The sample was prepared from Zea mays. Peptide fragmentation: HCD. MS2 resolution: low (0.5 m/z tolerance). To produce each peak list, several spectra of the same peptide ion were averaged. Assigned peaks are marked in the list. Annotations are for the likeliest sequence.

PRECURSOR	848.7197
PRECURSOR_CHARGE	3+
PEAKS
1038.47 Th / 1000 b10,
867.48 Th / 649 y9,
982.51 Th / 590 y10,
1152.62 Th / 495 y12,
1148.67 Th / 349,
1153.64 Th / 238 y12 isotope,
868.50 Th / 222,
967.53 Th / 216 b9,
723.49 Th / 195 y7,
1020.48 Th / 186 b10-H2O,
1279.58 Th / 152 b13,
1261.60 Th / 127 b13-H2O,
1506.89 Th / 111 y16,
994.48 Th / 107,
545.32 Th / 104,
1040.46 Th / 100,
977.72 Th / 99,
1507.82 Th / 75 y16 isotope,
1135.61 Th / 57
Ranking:
#1 RGSYDDDGTAPGSLGLDGSSTSSSVR, probability 0.90
PTMs: none | Chemical formula: C101H162N32O45 | Matched intensity: 80% | Cleavages seen: 7 of 25 | Order not fixed by the main ion series: R1-T9, P11-S13, G15-L16, G18-S19, S20-R26